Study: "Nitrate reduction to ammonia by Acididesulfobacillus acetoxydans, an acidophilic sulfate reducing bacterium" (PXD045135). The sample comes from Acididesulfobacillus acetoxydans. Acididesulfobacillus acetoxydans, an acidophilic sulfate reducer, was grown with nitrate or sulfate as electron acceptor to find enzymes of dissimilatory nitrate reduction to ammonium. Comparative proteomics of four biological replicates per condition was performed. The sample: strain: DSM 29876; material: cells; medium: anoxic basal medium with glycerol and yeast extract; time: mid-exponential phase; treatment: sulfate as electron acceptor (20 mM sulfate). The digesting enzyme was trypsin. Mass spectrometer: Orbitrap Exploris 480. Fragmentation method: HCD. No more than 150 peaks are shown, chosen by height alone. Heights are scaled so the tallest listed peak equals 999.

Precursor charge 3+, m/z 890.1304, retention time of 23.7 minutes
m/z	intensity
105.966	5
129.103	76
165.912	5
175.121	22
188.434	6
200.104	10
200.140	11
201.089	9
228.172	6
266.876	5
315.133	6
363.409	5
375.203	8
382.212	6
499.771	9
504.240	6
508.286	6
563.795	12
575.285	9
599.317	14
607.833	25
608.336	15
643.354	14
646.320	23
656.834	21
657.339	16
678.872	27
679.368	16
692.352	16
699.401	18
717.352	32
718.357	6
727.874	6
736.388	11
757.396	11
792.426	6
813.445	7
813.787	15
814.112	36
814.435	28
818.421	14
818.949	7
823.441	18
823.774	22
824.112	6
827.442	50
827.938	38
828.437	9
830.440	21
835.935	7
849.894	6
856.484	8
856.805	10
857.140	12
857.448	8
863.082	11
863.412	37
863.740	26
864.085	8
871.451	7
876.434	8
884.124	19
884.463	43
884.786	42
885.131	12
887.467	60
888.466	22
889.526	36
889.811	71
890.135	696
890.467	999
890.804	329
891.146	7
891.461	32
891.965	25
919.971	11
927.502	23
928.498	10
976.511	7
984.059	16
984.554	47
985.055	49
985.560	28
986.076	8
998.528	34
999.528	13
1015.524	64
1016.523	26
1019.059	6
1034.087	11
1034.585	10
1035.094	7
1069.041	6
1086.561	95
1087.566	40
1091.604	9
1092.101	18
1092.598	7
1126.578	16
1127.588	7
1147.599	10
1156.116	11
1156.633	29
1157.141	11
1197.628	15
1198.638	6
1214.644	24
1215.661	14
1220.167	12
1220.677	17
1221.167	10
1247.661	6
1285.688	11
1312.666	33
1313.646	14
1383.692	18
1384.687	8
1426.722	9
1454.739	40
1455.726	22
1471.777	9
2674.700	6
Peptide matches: {"AEALRSEGLAQADAAKAQGLAAAEAER": 0.99}
Calculated monoisotopic mass: 2667.3576 Da; Error: +4.4 ppm; Matched intensity: 77%; Backbone bonds with an ion: 19 of 26; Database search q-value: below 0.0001; Measured neutral mass: 2667.369 Da
What each peak is:
175.12 → y1
200.10 → internal AQ
200.14 → internal AK
201.09 → b2
315.13 → internal QAD
375.20 → y3
499.77 → b10++
504.24 → y4
563.80 → b11++
575.29 → y5
599.32 → b12++
607.83 → y12++
608.34 → y12++ M+1
643.35 → y13++
646.32 → y6
656.83 → b13++
657.34 → b13++ M+1
678.87 → y14++
679.37 → y14++ M+1
692.35 → b14++
717.35 → y7
718.36 → y7 M+1
727.87 → b15++
736.39 → y15++
757.40 → b7
818.42 → b17-H2O++
823.44 → y25+++
823.77 → y25+++ M+1
824.11 → y25+++ M+2
827.44 → b17++
827.94 → b17++ M+1
828.44 → b17++ M+2
830.44 → y8
835.94 → y17++
871.45 → y18++
884.12 → precursor-H2O+++
884.46 → precursor-NH3+++
887.47 → y9
888.47 → y9 M+1
890.14 → precursor+++
890.47 → precursor+++ M+1
890.80 → precursor+++ M+2
891.15 → precursor+++ M+3
919.97 → b19++
927.50 → b9
928.50 → b9 M+1
976.51 → b20++
998.53 → b10
999.53 → b10 M+1
1015.52 → y10
1016.52 → y10 M+1
1086.56 → y11
1087.57 → y11 M+1
1126.58 → b11
1127.59 → b11 M+1
1147.60 → b24++
1197.63 → b12
1198.64 → b12 M+1
1214.64 → y12
1247.66 → b26++
1285.69 → y13
1312.67 → b13
1383.69 → b14
1384.69 → b14 M+1
1454.74 → b15
1471.78 → y15